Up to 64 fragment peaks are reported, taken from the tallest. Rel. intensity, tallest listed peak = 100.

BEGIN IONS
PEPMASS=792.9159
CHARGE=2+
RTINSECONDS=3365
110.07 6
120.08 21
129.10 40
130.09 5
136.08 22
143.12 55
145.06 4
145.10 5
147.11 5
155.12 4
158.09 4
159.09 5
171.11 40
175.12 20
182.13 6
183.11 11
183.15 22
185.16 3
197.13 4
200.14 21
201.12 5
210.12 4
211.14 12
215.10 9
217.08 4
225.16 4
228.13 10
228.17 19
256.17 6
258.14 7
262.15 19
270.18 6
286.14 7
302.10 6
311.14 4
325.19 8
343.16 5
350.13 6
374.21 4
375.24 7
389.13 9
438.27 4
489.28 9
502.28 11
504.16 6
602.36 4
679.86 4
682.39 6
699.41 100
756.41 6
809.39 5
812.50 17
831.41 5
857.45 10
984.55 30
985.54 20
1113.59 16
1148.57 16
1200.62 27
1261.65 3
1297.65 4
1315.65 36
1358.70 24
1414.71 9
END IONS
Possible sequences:
1. GIVDSED(+57.02)LPLNISR - 0.90
Mods: carbamidomethylation on D7 | Monoisotopic mass: 1583.8155 Da | Backbone bonds with an ion: 12 of 13 | Protein match: Histidine kinase/HSP90-like ATPase domain-containing protein (PHATRDRAFT_55230, B7GES3) | Position in protein: 365-378 | Species: Phaeodactylum tricornutum | Measured neutral mass: 1583.817 Da | Residues whose order the peaks leave open: G1-I2
Assigned peaks: 699.41 -> y6, 143.12 -> a2, 171.11 -> b2, 1315.65 -> y11, 984.55 -> y8, 1200.62 -> y10, 183.15 -> internal LP-CO, 200.14 -> internal LN-CO, 175.12 -> y1, 262.15 -> y2, 812.50 -> y7, 1113.59 -> y9, 211.14 -> internal LP, 183.11 -> internal IS-H2O, 228.13 -> internal LN, 389.13 -> internal SED(+57.02), 1414.71 -> y12, 489.28 -> y4, 215.10 -> internal VD, 325.19 -> internal PLN, 286.14 -> internal D(+57.02)L, 258.14 -> internal D(+57.02)L-CO, 375.24 -> y3, 302.10 -> internal ED(+57.02), 682.39 -> y6-NH3, 270.18 -> b3, 504.16 -> internal DSED(+57.02), 201.12 -> internal IS, 158.09 -> y1-NH3, 602.36 -> y5, 217.08 -> internal SE

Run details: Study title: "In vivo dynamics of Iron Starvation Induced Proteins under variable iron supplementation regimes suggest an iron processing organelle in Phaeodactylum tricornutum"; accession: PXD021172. In terms of species, the sample is from Phaeodactylum tricornutum. Recorded for this sample: material: cells. Protein digestion was performed with trypsin. Acquired on Q Exactive Plus.